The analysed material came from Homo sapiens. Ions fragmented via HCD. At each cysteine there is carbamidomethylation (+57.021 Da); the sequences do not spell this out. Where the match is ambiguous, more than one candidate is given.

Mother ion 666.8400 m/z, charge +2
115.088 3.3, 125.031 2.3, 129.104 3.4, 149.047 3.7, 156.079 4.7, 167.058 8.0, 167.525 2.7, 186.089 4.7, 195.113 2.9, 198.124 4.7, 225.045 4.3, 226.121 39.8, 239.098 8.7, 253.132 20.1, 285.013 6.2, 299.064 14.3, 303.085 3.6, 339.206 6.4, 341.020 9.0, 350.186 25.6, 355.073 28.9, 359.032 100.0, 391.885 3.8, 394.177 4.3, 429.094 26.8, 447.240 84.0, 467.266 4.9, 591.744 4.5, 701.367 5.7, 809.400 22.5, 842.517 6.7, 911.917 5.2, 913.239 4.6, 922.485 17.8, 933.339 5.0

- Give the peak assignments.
  156.079  y1
253.132  y2
350.186  y3
447.240  y4
809.400  y8
922.485  y9
186.089  b2
394.177  b4-NH3
339.206  internal PQL
467.266  internal PQLGA

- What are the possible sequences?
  {"ANPQLGAYAPPPH": "99%"}

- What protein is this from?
  Apolipoprotein L2 (APOL2, Q9BQE5), residues 232 to 244.